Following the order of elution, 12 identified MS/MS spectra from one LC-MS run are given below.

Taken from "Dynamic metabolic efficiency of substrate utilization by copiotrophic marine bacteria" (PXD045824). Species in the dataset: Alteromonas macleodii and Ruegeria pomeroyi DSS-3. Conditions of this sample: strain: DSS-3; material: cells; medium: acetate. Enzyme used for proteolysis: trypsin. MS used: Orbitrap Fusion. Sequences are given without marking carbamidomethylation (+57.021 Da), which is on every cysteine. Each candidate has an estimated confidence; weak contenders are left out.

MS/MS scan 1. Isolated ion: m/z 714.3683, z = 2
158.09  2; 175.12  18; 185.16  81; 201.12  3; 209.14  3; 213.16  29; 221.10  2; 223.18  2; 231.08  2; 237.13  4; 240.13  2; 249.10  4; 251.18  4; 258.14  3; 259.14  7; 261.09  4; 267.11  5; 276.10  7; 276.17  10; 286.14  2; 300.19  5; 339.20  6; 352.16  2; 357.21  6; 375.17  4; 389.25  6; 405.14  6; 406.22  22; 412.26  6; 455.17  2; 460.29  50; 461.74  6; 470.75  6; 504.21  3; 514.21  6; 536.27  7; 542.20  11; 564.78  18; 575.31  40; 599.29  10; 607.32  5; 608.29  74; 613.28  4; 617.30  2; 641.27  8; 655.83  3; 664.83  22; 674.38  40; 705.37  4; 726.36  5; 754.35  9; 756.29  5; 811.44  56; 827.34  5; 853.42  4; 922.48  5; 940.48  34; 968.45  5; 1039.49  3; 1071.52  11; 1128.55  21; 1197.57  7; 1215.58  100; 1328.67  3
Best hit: VISGMEHVDAITR
Confidence: 0.99
Next best: none
Monoisotopic mass: 1426.7238 Da
Fragment ions: {"158.09": "y1-NH3", "175.12": "y1", "185.16": "a2", "201.12": "int(IS)", "209.14": "int(HV-CO)", "213.16": "b2", "237.13": "int(HV)", "240.13": "int(ISG-H2O)", "249.10": "int(EH-H2O)", "258.14": "int(ISG)", "259.14": "y2-NH3", "261.09": "int(ME)", "267.11": "int(EH)", "276.10": "int(SGM)", "276.17": "y2", "286.14": "int(VDA)", "300.19": "b3", "339.20": "b4-H2O", "352.16": "int(HVD)", "357.21": "b4", "389.25": "y3", "405.14": "int(SGME)", "406.22": "y7^2", "455.17": "int(GMEH)", "460.29": "y4", "461.74": "y8-H2O^2", "470.75": "y8^2", "536.27": "y9^2", "564.78": "y10^2", "575.31": "y5", "599.29": "b6-H2O", "608.29": "y11^2", "617.30": "b6", "655.83": "y12-H2O^2", "664.83": "y12^2", "674.38": "y6", "705.37": "precursor-H2O^2", "726.36": "a7", "754.35": "b7", "811.44": "y7", "853.42": "b8", "922.48": "y8-H2O", "940.48": "y8", "968.45": "b9", "1039.49": "b10", "1071.52": "y9", "1128.55": "y10", "1197.57": "y11-H2O", "1215.58": "y11", "1328.67": "y12"}

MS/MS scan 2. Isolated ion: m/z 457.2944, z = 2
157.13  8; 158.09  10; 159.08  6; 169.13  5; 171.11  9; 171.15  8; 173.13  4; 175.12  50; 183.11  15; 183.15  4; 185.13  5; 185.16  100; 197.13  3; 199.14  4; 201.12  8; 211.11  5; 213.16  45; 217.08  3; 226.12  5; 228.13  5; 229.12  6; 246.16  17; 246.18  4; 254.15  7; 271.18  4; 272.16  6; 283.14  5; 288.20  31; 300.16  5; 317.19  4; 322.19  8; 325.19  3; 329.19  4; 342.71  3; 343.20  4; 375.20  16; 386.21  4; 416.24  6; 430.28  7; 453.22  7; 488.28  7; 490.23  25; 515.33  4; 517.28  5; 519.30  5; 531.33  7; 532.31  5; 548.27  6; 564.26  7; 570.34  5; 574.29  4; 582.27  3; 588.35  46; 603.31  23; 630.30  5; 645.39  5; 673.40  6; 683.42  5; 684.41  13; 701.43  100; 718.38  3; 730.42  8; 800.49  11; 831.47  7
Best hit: IVIGTLAAR
Confidence: 0.99
Next best: none
Monoisotopic mass: 912.5757 Da
Fragment ions: {"158.09": "y1-NH3", "159.08": "int(GT)", "171.11": "int(IG)", "175.12": "y1", "185.16": "a2", "213.16": "b2", "246.16": "y2", "254.15": "int(IGT-H2O)", "272.16": "int(IGT)", "300.16": "y3-NH3", "317.19": "y3", "342.71": "y7-NH3^2", "430.28": "y4", "531.33": "y5", "570.34": "y6-H2O", "588.35": "y6", "683.42": "y7-H2O", "684.41": "y7-NH3", "701.43": "y7", "800.49": "y8"}

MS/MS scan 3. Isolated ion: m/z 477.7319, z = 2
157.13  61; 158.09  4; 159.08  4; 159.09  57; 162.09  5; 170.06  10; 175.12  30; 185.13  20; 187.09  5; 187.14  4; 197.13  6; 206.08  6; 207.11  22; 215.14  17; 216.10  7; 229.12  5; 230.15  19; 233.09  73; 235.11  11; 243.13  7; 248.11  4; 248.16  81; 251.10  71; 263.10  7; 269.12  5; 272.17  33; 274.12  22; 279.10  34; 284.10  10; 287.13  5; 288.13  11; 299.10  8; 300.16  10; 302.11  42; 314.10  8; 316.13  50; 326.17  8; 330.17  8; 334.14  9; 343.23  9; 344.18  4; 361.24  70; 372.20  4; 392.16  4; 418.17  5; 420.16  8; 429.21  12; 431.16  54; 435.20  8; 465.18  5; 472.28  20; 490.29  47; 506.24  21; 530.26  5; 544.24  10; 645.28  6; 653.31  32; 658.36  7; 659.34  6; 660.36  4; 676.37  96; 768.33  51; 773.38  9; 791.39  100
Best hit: YDWELTK
Confidence: 0.99
Next best: none
Monoisotopic mass: 953.4494 Da
Fragment ions: {"159.09": "imm W", "187.14": "int(LT-CO)", "197.13": "int(LT-H2O)", "215.14": "int(LT)", "230.15": "y2-H2O", "243.13": "int(EL)", "248.16": "y2", "251.10": "a2", "274.12": "int(DW-CO)", "279.10": "b2", "288.13": "int(WE-CO)", "302.11": "int(DW)", "316.13": "int(WE)", "326.17": "int(ELT-H2O)", "330.17": "y5-NH3^2", "343.23": "y3-H2O", "344.18": "int(ELT)", "361.24": "y3", "429.21": "int(WEL)", "431.16": "int(DWE)", "465.18": "b3", "472.28": "y4-H2O", "490.29": "y4", "530.26": "int(WELT)", "544.24": "int(DWEL)", "658.36": "y5-H2O", "659.34": "y5-NH3", "676.37": "y5", "773.38": "y6-H2O", "791.39": "y6"}
Apparently also in the isolation window: ALDFAMER, charge 2, m/z 476.73; its peaks: y1 175.12, b2 185.13, b3 300.16, y3 435.20, y4 506.24, y5 653.31, y6 768.33

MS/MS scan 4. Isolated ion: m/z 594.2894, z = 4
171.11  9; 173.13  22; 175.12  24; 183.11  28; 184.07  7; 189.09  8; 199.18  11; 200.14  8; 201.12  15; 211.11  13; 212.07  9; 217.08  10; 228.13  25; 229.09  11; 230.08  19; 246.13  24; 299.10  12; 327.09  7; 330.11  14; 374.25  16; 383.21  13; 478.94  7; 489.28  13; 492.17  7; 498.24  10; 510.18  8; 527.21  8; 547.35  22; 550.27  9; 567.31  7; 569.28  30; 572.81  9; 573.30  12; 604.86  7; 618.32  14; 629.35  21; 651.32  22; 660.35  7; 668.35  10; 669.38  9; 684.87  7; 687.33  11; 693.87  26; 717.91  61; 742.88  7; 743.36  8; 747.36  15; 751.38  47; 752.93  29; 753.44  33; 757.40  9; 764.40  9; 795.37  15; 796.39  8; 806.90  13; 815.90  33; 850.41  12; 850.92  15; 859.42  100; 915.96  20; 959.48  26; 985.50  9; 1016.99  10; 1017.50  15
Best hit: LNNDSLSEDEIRQIEEDRAK
Confidence: 0.99
Next best: none
Monoisotopic mass: 2373.1408 Da
Fragment ions: {"189.09": "int(SE-CO)", "200.14": "a2", "201.12": "y2-NH3", "211.11": "b2-NH3", "217.08": "int(SE)", "228.13": "b2", "229.09": "int(NN)", "230.08": "int(ND)", "374.25": "y3", "489.28": "y4", "527.21": "b5-NH3", "572.81": "y9^2", "618.32": "y5", "629.35": "y10^2", "684.87": "y11-H2O^2", "693.87": "y11^2", "747.36": "y6", "751.38": "y12^2", "806.90": "y13-H2O^2", "815.90": "y13^2", "850.41": "y14-H2O^2", "850.92": "y14-H2O^2 isotope", "859.42": "y14^2", "915.96": "y15^2", "959.48": "y16^2", "1016.99": "y17^2", "1017.50": "y17^2 isotope"}

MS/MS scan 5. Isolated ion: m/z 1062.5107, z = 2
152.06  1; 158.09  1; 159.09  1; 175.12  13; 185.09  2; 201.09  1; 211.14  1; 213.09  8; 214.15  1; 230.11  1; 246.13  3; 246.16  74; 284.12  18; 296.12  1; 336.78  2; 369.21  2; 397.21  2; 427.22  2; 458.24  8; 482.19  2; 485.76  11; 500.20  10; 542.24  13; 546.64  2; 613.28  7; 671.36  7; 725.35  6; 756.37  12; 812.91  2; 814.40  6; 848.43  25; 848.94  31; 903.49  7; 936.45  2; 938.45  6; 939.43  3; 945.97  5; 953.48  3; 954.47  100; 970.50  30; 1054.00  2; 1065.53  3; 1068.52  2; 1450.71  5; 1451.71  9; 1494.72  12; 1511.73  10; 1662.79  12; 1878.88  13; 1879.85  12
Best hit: TDPDALPSEIDGLEGRPDAR
Confidence: 0.90
Next best: none
Monoisotopic mass: 2123.0131 Da
Fragment ions: {"158.09": "y1-NH3", "175.12": "y1", "185.09": "int(PS)", "211.14": "int(LP)", "213.09": "int(DP)", "246.16": "y2", "284.12": "int(PDA)", "296.12": "b3-H2O", "369.21": "int(ALPS)", "397.21": "int(PDAL)", "427.22": "int(LPSE)", "458.24": "y4", "482.19": "b5-H2O", "500.20": "b5", "542.24": "int(PSEID)", "613.28": "b6", "671.36": "y6", "756.37": "y14^2", "812.91": "y15^2", "848.43": "y16^2", "848.94": "y16^2 isotope", "945.97": "y18-NH3^2", "953.48": "y9-NH3", "954.47": "y18^2", "970.50": "y9", "1054.00": "precursor-NH3^2", "1068.52": "y10-NH3", "1494.72": "y14-NH3", "1511.73": "y14", "1878.88": "b18"}

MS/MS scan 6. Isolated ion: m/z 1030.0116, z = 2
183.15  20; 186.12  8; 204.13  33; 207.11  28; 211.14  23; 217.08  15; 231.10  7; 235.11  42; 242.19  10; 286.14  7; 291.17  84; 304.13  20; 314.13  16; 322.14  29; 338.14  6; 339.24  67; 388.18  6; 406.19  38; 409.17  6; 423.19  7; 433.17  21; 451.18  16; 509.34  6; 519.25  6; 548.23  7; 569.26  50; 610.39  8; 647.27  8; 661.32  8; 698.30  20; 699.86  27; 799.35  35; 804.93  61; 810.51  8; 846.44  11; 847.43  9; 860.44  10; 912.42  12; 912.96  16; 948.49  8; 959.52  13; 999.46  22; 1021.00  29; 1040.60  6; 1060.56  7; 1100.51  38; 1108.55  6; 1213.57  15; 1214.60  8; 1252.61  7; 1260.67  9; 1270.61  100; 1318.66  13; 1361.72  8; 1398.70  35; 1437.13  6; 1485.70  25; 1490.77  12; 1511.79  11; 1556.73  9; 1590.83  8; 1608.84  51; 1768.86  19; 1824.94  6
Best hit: YASEPLKGLTSLTEYDSGK
Confidence: 0.99
Next best: none
Monoisotopic mass: 2058.0157 Da
Fragment ions: {"183.15": "int(PL-CO)", "186.12": "y2-H2O", "204.13": "y2", "207.11": "a2", "211.14": "int(PL)", "217.08": "int(SE)", "231.10": "int(TE)", "235.11": "b2", "242.19": "int(LK)", "291.17": "y3", "304.13": "b3-H2O", "314.13": "int(SEP)", "322.14": "b3", "339.24": "int(PLK)", "388.18": "y4-H2O", "406.19": "y4", "423.19": "a4", "433.17": "b4-H2O", "451.18": "b4", "509.34": "int(PLKGL)", "548.23": "b5", "569.26": "y5", "610.39": "int(PLKGLT)", "661.32": "b6", "698.30": "y6", "699.86": "y13^2", "799.35": "y7", "804.93": "y15^2", "846.44": "b8", "860.44": "y16-H2O^2", "912.42": "y8", "912.96": "y17^2", "948.49": "y18^2", "959.52": "b9", "999.46": "y9", "1021.00": "precursor-H2O^2", "1060.56": "b10", "1100.51": "y10", "1252.61": "y12-H2O", "1260.67": "b12", "1270.61": "y12", "1361.72": "b13", "1398.70": "y13", "1490.77": "b14", "1511.79": "y14", "1590.83": "y15-H2O", "1608.84": "y15", "1768.86": "b16", "1824.94": "y17"}

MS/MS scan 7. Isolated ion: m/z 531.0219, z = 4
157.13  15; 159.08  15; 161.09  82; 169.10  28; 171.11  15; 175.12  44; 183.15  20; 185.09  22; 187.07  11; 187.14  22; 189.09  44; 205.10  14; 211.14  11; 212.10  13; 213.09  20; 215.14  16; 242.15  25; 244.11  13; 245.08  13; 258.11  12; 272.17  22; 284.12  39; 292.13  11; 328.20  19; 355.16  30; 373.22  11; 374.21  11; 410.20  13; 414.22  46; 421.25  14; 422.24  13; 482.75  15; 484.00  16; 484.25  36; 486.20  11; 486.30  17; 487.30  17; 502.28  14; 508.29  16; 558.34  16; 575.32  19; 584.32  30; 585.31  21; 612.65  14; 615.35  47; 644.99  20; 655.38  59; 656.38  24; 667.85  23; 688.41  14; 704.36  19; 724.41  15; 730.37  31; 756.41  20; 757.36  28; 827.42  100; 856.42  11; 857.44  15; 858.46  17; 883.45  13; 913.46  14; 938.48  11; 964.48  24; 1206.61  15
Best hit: TSPADAMLKEIHPDELTPR
Confidence: 0.99
Next best: none
Monoisotopic mass: 2120.0572 Da
Fragment ions: {"161.09": "a2", "175.12": "y1", "189.09": "b2", "258.11": "int(ADA)", "272.17": "y2", "284.12": "int(PAD)", "355.16": "int(PADA)", "373.22": "y3", "414.22": "y7^2", "482.75": "y8^2", "484.00": "y17^4", "484.25": "y17^4 isotope", "486.20": "int(PADAM)", "486.30": "y4", "508.29": "int(KEIH)", "612.65": "y16^3", "615.35": "y5", "644.99": "y17^3", "667.85": "y11^2", "724.41": "y12^2", "730.37": "y6", "827.42": "y7", "964.48": "y8", "1206.61": "y10"}

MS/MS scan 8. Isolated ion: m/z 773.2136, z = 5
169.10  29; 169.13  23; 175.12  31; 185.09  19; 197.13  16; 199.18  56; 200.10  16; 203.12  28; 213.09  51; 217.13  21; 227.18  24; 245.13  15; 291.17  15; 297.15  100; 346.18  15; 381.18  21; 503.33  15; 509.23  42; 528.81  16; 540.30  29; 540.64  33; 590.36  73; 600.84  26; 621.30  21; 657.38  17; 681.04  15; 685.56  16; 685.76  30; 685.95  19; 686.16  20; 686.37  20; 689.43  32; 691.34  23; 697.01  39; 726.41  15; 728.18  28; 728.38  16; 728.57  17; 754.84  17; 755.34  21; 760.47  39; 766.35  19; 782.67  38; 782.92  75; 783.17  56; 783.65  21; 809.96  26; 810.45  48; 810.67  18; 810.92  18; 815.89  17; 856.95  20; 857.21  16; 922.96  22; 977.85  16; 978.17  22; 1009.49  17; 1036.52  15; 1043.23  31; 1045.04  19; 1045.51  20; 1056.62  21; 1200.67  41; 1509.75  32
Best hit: LLPDPAQPVDADTLARPASSLDPAHIGSPAQAVSSLKR
Confidence: 0.90
Next best: none
Monoisotopic mass: 3861.0385 Da
Fragment ions: {"175.12": "y1", "199.18": "a2", "227.18": "b2", "297.15": "int(PAQ)", "381.18": "int(PDPA)", "503.33": "y4", "509.23": "int(PDPAQ)", "528.81": "y10^2", "540.30": "y16^3", "540.64": "y16^3 isotope", "590.36": "y5", "600.84": "y12^2", "657.38": "y13^2", "689.43": "y6", "760.47": "y7", "809.96": "y16^2", "977.85": "y29^3", "1043.23": "y31^3", "1056.62": "y10", "1200.67": "y12"}

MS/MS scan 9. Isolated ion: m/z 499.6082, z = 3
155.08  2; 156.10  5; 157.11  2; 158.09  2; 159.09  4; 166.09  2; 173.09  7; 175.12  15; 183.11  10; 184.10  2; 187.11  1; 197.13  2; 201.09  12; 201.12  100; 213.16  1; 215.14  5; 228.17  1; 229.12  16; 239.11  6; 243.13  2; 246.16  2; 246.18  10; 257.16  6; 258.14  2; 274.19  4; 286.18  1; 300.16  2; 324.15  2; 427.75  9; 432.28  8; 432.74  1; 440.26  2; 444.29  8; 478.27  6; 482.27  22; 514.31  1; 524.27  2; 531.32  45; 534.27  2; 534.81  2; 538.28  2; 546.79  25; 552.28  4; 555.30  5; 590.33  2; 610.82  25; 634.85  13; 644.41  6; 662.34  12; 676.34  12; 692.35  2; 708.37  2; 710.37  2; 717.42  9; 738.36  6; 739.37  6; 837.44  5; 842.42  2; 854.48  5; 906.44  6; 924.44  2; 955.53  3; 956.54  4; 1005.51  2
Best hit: DLAEITHWVSVVK
Confidence: 0.99
Next best: none
Monoisotopic mass: 1495.8035 Da
Fragment ions: {"159.09": "imm W", "201.12": "a2", "228.17": "y2-H2O", "229.12": "b2", "246.18": "y2", "286.18": "int(VSV)", "300.16": "b3", "427.75": "y7^2", "432.28": "y4", "478.27": "y8^2", "524.27": "b5-H2O", "534.81": "y9^2", "590.33": "y10-H2O^2", "634.85": "y11^2", "717.42": "y6", "854.48": "y7", "955.53": "y8"}

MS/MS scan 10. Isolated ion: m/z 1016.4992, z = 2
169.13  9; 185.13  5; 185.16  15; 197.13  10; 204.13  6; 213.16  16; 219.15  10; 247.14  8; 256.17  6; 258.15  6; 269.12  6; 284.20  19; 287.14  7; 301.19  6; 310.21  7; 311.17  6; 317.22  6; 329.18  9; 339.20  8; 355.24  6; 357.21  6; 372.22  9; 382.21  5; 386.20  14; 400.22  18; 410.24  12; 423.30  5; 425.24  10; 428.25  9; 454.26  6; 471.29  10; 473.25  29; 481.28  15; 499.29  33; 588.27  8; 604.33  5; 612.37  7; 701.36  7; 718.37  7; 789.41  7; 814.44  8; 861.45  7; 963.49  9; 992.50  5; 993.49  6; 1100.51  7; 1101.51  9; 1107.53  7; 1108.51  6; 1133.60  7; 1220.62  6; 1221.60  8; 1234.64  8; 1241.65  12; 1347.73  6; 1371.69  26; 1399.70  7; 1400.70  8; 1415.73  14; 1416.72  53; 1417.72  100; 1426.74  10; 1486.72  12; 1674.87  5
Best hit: VFEGIDPDMTILIDGPSGR
Confidence: 0.90
Next best: none
Monoisotopic mass: 2030.9983 Da
Fragment ions: {"219.15": "a2", "247.14": "b2", "473.25": "y5", "588.27": "y6", "701.36": "y7", "814.44": "y8", "1371.69": "y13", "1426.74": "b13-H2O", "1486.72": "y14"}

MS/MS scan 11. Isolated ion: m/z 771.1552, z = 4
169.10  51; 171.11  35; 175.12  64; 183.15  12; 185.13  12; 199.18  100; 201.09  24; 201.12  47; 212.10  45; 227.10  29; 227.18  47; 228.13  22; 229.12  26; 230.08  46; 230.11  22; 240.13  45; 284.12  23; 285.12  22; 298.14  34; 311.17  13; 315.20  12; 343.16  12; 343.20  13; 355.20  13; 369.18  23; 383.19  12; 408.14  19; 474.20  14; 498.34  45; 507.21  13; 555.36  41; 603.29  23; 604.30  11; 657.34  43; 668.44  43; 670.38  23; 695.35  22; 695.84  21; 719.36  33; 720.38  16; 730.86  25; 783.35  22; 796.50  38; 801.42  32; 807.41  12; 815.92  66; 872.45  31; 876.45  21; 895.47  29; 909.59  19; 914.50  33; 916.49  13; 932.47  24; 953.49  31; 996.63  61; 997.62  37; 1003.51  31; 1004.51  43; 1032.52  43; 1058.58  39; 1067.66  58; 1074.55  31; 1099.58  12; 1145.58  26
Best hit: LIEVDYEVLPHVTDVDKAMLMDAPVIR
Confidence: 0.90
Next best: none
Monoisotopic mass: 3080.5926 Da
Fragment ions: {"175.12": "y1", "199.18": "a2", "227.18": "b2", "284.12": "int(DAP)", "343.20": "int(VDK)", "383.19": "int(DAPV)", "408.14": "int(DYE)", "507.21": "int(EVDY)", "555.36": "y5", "670.38": "y6", "801.42": "y7", "876.45": "y23^3", "914.50": "y8", "1004.51": "y18^2", "1099.58": "y10-NH3"}
Apparently also in the isolation window: DLPAAAANVMNLWR, charge 2, m/z 771.40; its peaks: b2 229.12, y5 719.36, y7 932.47, y8 1003.51, y9 1074.55, y10 1145.58

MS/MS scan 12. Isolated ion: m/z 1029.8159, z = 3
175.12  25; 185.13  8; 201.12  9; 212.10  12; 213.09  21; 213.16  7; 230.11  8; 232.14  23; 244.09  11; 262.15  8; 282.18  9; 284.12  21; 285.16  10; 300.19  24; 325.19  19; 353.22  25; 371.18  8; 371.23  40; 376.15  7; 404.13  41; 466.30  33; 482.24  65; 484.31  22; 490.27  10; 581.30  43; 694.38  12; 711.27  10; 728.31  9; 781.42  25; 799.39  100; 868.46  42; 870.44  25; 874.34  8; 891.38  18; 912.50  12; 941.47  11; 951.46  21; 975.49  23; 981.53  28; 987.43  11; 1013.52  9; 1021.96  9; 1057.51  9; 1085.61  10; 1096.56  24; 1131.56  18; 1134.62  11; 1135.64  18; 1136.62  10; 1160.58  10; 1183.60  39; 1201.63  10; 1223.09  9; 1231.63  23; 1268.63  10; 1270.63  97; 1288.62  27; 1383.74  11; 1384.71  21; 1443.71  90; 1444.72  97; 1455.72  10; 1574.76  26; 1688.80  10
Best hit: NECPLNYIQNDGQSAISSDLSSLVSYGR
Confidence: 0.99
Next best: none
Monoisotopic mass: 3086.4251 Da
Fragment ions: {"175.12": "y1", "232.14": "y2", "244.09": "b2", "282.18": "int(SLV-H2O)", "300.19": "int(SLV)", "325.19": "int(PLN)", "404.13": "b3", "482.24": "y4", "581.30": "y5", "694.38": "y6", "711.27": "b6-NH3", "728.31": "b6", "781.42": "y7", "868.46": "y8", "874.34": "b7-NH3", "891.38": "b7", "981.53": "y9", "987.43": "b8-NH3", "1096.56": "y10", "1183.60": "y11", "1270.63": "y12"}